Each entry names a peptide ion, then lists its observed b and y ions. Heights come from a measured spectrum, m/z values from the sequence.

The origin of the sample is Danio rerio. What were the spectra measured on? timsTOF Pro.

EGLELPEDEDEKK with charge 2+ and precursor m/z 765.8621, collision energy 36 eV
275.208(31) [y(2)]
300.155(100) [b(3)]
404.250(19) [y(3)]
429.198(39) [b(4)]
519.277(19) [y(4)]
542.282(40) [b(5)]
639.335(10) [b(6)]
648.320(19) [y(5)]
763.347(13) [y(6)]
768.377(24) [b(7)]
883.404(23) [b(8)]
892.389(4) [y(7)]
989.442(27) [y(8)]
1102.526(23) [y(9)]
1127.474(10) [b(10)]
1231.569(11) [y(10)]

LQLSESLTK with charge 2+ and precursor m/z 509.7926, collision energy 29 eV
242.150(41) [b(2)]
248.160(10) [y(2)]
355.234(7) [b(3)]
361.245(8) [y(3)]
448.277(10) [y(4)]
571.309(21) [b(5)]
577.319(19) [y(5)]
658.341(21) [b(6)]
664.351(39) [y(6)]
771.425(8) [b(7)]
777.435(100) [y(7)]
905.494(11) [y(8)]

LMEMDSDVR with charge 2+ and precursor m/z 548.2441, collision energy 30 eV
245.132(13) [b(2)]
274.187(31) [y(2)]
374.174(3) [b(3)]
389.214(12) [y(3)]
476.246(38) [y(4)]
591.273(34) [y(5)]
620.242(3) [b(5)]
722.314(46) [y(6)]
851.356(100) [y(7)]
982.397(28) [y(8)]

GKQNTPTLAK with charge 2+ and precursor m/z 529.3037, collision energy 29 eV
218.150(41) [y(2)]
314.182(62) [b(3)]
331.234(9) [y(3)]
428.225(55) [b(4)]
432.282(40) [y(4)]
529.273(22) [b(5)]
529.334(100) [y(5)]
626.326(20) [b(6)]
630.382(69) [y(6)]
727.373(47) [b(7)]
744.425(94) [y(7)]
840.457(22) [b(8)]
872.484(88) [y(8)]
911.495(23) [b(9)]

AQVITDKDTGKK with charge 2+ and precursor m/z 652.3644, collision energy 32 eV
200.103(13) [b(2)]
275.208(6) [y(2)]
299.171(100) [b(3)]
332.229(11) [y(3)]
412.255(10) [b(4)]
433.277(63) [y(4)]
513.303(3) [b(5)]
548.304(19) [y(5)]
628.330(3) [b(6)]
676.399(17) [y(6)]
756.425(6) [b(7)]
791.426(22) [y(7)]
871.452(3) [b(8)]
892.473(27) [y(8)]
972.500(5) [b(9)]
1005.557(15) [y(9)]
1029.521(11) [b(10)]
1104.626(11) [y(10)]
1157.616(6) [b(11)]